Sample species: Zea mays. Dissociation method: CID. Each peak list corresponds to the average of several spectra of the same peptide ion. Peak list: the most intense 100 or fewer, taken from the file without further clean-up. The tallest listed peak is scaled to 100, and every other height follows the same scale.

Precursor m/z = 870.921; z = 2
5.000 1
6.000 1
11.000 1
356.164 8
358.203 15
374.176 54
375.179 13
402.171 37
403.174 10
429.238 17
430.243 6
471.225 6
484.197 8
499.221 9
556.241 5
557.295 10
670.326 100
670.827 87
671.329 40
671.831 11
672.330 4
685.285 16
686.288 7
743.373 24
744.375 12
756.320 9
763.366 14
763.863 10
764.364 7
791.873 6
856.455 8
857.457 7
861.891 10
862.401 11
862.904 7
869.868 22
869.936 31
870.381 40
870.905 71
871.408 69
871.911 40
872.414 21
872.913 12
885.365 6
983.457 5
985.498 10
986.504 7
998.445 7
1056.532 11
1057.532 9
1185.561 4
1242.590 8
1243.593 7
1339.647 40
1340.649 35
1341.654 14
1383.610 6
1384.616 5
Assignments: 358.20: y3 +PNK | 429.24: y4 +A | 557.30: y5 +Q | 743.37: y6 +W | 856.46: y7 +I | 985.50: y8 +E | 1056.53: y9 +A | 1185.56: y10 +E | 1242.59: y11 +G | 1339.65: y12 +P | 670.33: y12(2+) | 763.37: y13(2+) +W | 791.87: y14(2+) +G | 402.17: b4 | 499.22: b5 +P | 556.24: b6 +G | 685.29: b7 +E | 756.32: b8 +A | 885.37: b9 +E | 998.45: b10 +I | 1383.61: b13 +WQA | 374.18: a4 | 471.23: a5 | 870.91: p(2+) | 484.20: int PGEAE | 375.18: a4+i | 403.17: b4+i | 430.24: y4+i | 670.83: y12(2+)+i | 671.33: y12(2+)+2i | 671.83: y12(2+)+3i | 686.29: b7+i | 744.38: y6+i | 763.86: y13(2+)+i | 764.36: y13(2+)+2i | 857.46: y7+i | 871.41: p(2+)+i | 871.91: p(2+)+2i | 872.41: p(2+)+3i | 986.50: y8+i | 1057.53: y9+i | 1243.59: y11+i | 1340.65: y12+i | 1341.65: y12+2i | 1384.62: b13+i
Proposed peptide: ASGWPGEAEIWQAPNK (99%)
Modifications: none
Monoisotopic mass: 1739.8267 Da
Explained intensity: 86%